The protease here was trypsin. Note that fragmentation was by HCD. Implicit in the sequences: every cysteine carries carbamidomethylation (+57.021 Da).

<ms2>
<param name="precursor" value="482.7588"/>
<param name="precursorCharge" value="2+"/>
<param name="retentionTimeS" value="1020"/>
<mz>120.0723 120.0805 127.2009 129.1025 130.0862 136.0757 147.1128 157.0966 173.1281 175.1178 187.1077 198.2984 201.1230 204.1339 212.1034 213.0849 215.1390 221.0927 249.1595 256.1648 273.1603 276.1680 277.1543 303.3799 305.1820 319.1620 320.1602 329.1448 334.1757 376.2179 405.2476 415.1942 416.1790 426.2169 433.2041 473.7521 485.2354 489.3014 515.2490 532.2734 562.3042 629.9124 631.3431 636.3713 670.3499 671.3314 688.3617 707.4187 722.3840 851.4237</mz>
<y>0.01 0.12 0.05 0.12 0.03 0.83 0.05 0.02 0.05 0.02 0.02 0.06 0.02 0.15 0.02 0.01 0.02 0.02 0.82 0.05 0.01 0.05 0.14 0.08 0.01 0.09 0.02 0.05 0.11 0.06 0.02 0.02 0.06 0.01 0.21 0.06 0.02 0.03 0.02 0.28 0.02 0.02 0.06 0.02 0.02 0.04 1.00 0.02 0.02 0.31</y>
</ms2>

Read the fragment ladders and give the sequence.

Taking the precursor at m/z 482.7588 with its charge of 2+, we get a neutral mass of 963.503 Da.

With water plus a proton (19.018) as the starting point, the y ladder from the C-terminus reads:
y1 147.1128: +128.0950 = K
y2 204.1339: +57.0211 = G
y3 319.1620: +115.0281 = D
y4 433.2041: +114.0421 = N
y5 532.2734: +99.0693 = V
y6 631.3431: +99.0697 = V
y7 688.3617: +57.0186 = G
y8 851.4237: +163.0620 = Y
Last y ion to MH+: 113.09 = L/I

b series, N-terminal residue first, counted from a proton (1.007):
b2 277.1543: +276.1470 = a gap, perhaps L/I + Y
b3 334.1757: +57.0214 = G

The peptide that matches is LYGVVNDGK, with a calculated mass of 963.503 Da. These steps cannot tell L from I.

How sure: very strong, 99%
Marked peaks:
147.1128  y1 +K
204.1339  y2 +G
319.1620  y3 +D
433.2041  y4 +N
532.2734  y5 +V
631.3431  y6 +V
688.3617  y7 +G
851.4237  y8 +Y
426.2169  y8++
277.1543  b2 +LY
334.1757  b3 +G
129.1025  y1-H2O
130.0862  y1-NH3
187.1077  y2-NH3
415.1942  y4-H2O
416.1790  y4-NH3
515.2490  y5-NH3
670.3499  y7-H2O
671.3314  y7-NH3
249.1595  a2
473.7521  parent-H2O++
157.0966  internal GV
221.0927  internal YG
256.1648  internal GVV
320.1602  internal YGV
329.1448  internal VND
136.0757  Imm-Y